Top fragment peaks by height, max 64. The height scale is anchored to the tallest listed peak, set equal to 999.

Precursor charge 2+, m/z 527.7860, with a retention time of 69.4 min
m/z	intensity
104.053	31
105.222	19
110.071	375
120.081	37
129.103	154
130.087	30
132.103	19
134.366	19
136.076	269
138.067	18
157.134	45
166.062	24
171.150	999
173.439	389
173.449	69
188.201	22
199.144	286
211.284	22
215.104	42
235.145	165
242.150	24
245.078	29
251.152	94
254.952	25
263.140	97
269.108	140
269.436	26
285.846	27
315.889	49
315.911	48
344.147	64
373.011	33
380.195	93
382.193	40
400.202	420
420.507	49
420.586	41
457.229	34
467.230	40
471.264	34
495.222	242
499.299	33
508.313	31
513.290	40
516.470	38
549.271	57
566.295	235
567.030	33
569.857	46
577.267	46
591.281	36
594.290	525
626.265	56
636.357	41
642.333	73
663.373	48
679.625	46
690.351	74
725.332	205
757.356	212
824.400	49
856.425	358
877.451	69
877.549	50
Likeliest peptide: VVVDELHMI (50%); or VVVDELHML (50%)
The sequence fits with Ile and with Leu.
Annotation, taking the likeliest candidate:
104.053: immonium M
110.071: immonium H
132.103: y1
171.150: a2
199.144: b2
215.104: internal VD
245.078: internal DE
251.152: internal LH
263.140: y2
269.108: internal HM
344.147: internal VDE
380.195: internal ELH
382.193: y3-18
400.202: y3
457.229: internal VDEL
495.222: internal DELH
513.290: y4
642.333: y5
757.356: y6
856.425: y7

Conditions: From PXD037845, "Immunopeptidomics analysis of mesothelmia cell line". The origin of the sample is Homo sapiens. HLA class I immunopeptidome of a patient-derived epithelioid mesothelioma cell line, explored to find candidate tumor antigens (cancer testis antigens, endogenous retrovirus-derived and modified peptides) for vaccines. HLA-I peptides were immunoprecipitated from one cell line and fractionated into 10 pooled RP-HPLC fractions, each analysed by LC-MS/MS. Peptides analyzed as is, no protease digest. Instrument for these spectra: Orbitrap Fusion.